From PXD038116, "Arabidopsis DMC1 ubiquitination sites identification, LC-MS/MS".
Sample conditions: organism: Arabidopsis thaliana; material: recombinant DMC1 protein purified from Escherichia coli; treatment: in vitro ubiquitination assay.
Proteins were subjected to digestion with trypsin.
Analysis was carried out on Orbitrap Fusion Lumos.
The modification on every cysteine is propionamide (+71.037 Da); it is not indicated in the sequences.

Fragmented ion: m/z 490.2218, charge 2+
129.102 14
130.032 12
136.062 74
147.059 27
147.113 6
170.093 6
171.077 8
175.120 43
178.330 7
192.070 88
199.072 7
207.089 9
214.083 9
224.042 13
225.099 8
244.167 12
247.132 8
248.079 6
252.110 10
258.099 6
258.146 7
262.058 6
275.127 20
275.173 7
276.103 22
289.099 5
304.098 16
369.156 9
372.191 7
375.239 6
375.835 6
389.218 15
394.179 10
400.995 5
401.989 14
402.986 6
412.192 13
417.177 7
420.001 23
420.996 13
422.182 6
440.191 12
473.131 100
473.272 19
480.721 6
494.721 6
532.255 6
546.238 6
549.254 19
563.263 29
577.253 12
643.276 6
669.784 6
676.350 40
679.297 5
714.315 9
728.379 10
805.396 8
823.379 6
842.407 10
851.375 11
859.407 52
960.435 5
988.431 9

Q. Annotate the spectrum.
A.
mz,ion
147.113,y1 +K
275.173,y2 +Q
389.218,y3 +N
563.263,y4 +C
676.350,y5 +L
805.396,y6 +E
304.098,b2 +CE
417.177,b3 +L
129.102,y1-H2O
258.146,y2-NH3
372.191,y3-NH3
546.238,y4-NH3
147.059,a1
276.103,a2

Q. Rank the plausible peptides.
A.
  CELCNQK | near certain

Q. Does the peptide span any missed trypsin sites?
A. The peptide contains none.

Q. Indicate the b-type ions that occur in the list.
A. b2 and b3.